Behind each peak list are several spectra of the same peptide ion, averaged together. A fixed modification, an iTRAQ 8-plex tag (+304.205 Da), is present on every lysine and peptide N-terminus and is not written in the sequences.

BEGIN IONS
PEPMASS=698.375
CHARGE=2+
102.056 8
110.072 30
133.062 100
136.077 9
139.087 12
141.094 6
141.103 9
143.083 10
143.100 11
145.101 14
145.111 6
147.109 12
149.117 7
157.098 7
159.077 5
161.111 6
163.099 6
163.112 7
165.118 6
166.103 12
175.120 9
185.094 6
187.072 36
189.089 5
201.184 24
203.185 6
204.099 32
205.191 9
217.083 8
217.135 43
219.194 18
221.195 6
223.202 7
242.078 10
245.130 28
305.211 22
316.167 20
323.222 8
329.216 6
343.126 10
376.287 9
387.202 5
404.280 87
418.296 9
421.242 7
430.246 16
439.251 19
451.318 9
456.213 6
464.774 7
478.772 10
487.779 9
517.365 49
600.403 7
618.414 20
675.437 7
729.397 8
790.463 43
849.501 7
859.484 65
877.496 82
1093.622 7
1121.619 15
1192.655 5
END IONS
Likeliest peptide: VLTGDSPFAAN
Confidence: 0.99
Close rivals: none found
Order not shown by the fragments: P7-F8
Labelled peaks: 133.062 [y1]; 143.083 [int. AA]; 157.098 [int. SP-CO]; 159.077 [int. TG]; 185.094 [int. SP]; 187.072 [y2-NH3]; 204.099 [y2]; 217.135 [int. PF-CO]; 245.130 [int. PF]; 305.211 [intact tag]; 316.167 [int. PFA]; 376.287 [a1]; 387.202 [int. PFAA]; 404.280 [b1]; 517.365 [b2]; 600.403 [b3-H2O]; 618.414 [b3]; 675.437 [b4]; 790.463 [b5]; 849.501 [a6]; 859.484 [b6-H2O]; 877.496 [b6]; 1093.622 [a8]; 1121.619 [b8]; 1192.655 [b9]

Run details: This one is from Escherichia coli. The data were collected using HCD fragmentation.